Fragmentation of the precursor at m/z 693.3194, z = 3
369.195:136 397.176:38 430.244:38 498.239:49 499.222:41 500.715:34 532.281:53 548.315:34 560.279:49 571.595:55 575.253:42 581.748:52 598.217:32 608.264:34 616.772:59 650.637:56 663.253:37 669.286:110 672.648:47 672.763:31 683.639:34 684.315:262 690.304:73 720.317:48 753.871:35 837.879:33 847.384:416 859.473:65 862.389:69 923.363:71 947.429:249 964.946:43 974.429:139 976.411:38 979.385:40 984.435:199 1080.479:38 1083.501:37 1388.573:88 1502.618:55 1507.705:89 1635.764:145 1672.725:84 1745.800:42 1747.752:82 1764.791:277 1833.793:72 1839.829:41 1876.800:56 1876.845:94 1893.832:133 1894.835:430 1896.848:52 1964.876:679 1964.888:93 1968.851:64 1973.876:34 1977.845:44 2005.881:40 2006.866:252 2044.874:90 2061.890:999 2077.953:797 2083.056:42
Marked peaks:
859.473 y(7)
430.244 y(7)++
753.871 y(12)++
1635.764 y(13)
1764.791 y(14)
1893.832 y(15)
947.429 y(15)++
1964.876 y(16)
837.879 b(14)++
1747.752 y(14)-NH3
1876.800 y(15)-NH3
974.429 y(16)-NH3++
2077.953 precursor
Proposed peptide: LAEEESC(cam)REDVTRVC(cam)PK (0.90)
PTMs: carbamidomethylation on C7 and carbamidomethylation on C15
Chemical formula: C83H140N26O32S2
Backbone bonds with an ion: 7 of 16
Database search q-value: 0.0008
Species: Mus musculus
Measured neutral mass: 2076.936 Da
Order not shown by the fragments: S6-D10, V11-V14, C15-K17

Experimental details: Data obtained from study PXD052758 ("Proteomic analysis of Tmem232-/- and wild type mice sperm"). Species: Mus musculus. Recorded for this sample: material: sperm from caudal epididymis; time: 8 weeks old; multiplexed genotypes: Tmem232 knockout and wild type. Protease used: trypsin. Instrument for these spectra: timsTOF Pro. Processing: isotope clusters collapsed and converted to charge 1; other peaks left as measured.